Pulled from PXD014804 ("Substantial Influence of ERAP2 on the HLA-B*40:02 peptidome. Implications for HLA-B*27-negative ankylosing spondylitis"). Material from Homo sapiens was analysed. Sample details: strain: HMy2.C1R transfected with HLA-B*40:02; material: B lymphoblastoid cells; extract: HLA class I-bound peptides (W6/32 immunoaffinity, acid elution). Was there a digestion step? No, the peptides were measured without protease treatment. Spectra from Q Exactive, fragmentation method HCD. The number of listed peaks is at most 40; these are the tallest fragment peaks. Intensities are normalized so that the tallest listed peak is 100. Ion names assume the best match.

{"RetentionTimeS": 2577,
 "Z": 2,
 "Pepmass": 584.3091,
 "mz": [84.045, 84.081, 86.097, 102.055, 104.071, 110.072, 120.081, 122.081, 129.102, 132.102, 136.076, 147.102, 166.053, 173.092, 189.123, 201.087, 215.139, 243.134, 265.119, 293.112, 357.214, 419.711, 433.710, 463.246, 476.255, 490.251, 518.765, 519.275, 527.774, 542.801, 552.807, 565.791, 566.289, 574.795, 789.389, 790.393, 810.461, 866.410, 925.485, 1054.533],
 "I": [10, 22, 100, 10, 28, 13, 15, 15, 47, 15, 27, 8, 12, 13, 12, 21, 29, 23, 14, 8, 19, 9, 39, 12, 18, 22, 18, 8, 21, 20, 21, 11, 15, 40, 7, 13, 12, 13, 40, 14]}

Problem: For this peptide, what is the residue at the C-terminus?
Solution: L/I, that is, leucine or isoleucine.

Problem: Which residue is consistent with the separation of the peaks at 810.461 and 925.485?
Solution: The gap equals 115.024 and corresponds to aspartate (D), which has a residue mass of 115.027.

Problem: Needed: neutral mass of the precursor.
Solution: 1166.604 Da, obtained as 2 × (m/z − 1.00728).

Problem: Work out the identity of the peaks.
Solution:
86.097 → imm. L/I
925.485 → y9
433.710 → b8++
215.139 → a2
243.134 → b2
490.251 → b9++
527.774 → y10++
518.765 → b10++
132.102 → y1
1054.533 → y10
866.410 → b8
110.072 → imm. H
189.123 → y2
463.246 → y9++
810.461 → y8
102.055 → imm. E
84.045 → imm. E-H2O

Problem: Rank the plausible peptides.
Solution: IEDSHRGAIGL
Estimated confidence: 0.99

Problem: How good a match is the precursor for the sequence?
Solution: Compared with the calculated m/z (584.3095), the error amounts to -0.6 ppm.

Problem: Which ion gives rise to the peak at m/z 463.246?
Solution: m/z 463.246 is labelled y9++, which refers to the last 9 residues (DSHRGAIGL), charge 2+.

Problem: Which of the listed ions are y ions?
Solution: y1, y2, y8, y9 and y10.